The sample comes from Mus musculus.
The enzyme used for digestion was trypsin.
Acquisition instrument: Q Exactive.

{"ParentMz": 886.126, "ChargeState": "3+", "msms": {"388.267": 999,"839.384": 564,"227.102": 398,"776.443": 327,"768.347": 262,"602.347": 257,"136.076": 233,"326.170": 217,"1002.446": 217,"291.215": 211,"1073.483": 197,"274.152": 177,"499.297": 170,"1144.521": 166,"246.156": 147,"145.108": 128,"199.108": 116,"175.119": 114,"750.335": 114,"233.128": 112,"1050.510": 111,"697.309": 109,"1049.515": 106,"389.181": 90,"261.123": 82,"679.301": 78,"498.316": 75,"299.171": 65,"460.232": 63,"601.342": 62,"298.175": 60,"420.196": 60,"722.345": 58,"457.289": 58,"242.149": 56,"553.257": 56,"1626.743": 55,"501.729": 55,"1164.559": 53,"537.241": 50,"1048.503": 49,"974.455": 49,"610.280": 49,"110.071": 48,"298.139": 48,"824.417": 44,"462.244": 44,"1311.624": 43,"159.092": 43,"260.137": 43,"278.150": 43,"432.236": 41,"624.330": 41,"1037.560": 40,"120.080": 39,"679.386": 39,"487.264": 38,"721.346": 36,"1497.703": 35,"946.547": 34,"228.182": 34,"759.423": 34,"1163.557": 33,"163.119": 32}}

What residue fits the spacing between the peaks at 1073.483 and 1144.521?
That is a gap of 71.038, so it matches alanine (A) (residue mass 71.037).

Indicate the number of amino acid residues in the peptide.
Number of residues: 22.

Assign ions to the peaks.
291.22	y1
388.27	y2
679.39	y4
776.44	y5
946.55	y7
246.16	b1
553.26	b3
610.28	b4
697.31	b5
768.35	b6
839.38	b7
1002.45	b8
1073.48	b9
1144.52	b10
498.32	y3-H2O
499.30	y3-NH3
679.30	b5-H2O
750.34	b6-H2O
974.46	a8
199.11	int(PE-CO)
227.10	int(PE)
233.13	int(PY-CO)
242.15	int(LQ)
261.12	int(PY)
298.14	int(APE)
299.17	int(LQG)
326.17	int(PEV)
389.18	int(PYQ)
120.08	Imm-F
136.08	Imm-Y
145.11	intact tag

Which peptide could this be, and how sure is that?
[iTRAQ4plex]-TFC[Carbamidomethyl]GSAAYAAPEVLQGIPYQPK[iTRAQ4plex]
Confidence: near certain

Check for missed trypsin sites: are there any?
Missed sites: 0.

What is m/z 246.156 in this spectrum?
The signal at m/z 246.156 is annotated b1: the first residue (T), charge 1+.